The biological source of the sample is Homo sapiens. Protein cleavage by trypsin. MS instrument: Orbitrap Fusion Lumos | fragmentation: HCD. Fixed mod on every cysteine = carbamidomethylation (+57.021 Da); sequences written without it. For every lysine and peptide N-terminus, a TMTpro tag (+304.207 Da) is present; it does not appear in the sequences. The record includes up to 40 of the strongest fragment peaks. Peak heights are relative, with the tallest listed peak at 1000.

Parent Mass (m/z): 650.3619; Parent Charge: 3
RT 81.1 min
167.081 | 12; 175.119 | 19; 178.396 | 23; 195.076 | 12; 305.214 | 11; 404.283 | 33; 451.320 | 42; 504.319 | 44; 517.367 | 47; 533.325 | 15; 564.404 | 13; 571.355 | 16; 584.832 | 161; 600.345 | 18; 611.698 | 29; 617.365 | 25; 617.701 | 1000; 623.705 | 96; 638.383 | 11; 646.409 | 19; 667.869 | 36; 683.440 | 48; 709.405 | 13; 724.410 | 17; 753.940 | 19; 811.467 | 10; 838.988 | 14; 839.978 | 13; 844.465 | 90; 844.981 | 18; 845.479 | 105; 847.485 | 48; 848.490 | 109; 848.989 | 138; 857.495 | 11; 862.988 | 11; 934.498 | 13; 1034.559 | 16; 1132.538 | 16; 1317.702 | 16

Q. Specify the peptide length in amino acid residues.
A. Residues: 15.

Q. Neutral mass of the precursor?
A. 1948.064 Da, found by subtracting 1.00728 from the m/z and multiplying the difference by 3.

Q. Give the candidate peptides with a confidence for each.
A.
* VLPS(+79.97)PARPFPASLGR (99%)

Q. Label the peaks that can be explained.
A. y1 (175.119) | y6 (600.345) | y8 (844.465) | y11++ (584.832) | b1 (404.283) | b2 (517.367) | y13-H3PO4++ (667.869) | y14-H3PO4++ (724.410) | b4-H3PO4 (683.440) | b7-H3PO4++ (504.319) | b12-H3PO4++ (753.940) | b14-H3PO4++ (838.988) | parent-H3PO4+++ (617.701) | whole tag (305.214)

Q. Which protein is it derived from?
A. Protein PRRC2A (PRRC2A, P48634), residues 2033 to 2047.